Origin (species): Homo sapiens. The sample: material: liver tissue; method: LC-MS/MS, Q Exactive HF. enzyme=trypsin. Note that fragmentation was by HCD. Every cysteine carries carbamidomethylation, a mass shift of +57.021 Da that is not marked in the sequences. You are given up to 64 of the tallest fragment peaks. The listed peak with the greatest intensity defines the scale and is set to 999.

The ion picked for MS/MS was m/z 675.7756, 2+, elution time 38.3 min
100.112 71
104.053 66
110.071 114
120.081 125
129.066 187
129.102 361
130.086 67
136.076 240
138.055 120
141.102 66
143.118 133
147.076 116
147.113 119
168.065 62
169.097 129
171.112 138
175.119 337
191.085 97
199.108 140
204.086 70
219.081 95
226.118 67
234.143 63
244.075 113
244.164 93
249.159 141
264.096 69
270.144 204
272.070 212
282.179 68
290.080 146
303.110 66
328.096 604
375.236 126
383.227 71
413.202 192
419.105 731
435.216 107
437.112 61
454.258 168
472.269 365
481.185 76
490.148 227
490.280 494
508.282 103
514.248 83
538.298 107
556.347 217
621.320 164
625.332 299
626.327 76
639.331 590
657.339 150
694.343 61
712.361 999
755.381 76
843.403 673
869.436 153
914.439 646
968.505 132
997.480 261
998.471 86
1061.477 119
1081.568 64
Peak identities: 175.119 is y1; 375.236 is y3; 538.298 is y4; 625.332 is y5; 712.361 is y6; 843.403 is y7; 914.439 is y8; 1061.477 is y9; 290.080 is b2; 437.112 is b3; 694.343 is y6-18; 413.202 is y7-18^2; 997.480 is y9-64; 272.070 is b2-18; 419.105 is b3-18; 490.148 is b4-18; 191.085 is int. M(+15.99)A-28; 219.081 is int. M(+15.99)A; 104.053 is imm(M); 136.076 is imm(Y)
Assignment: ECM(+15.99)AMSSYSLR (confident)
Chemical formula: C53H87N15O20S3
Theoretical neutral mass: 1349.5414 Da
Matched intensity: 46%
Bonds covered: 8 of 10
From protein: Aldehyde oxidase (AOX1, Q06278)
Position in protein: 979-989
Order not shown by the fragments: E1-C2, S9-L10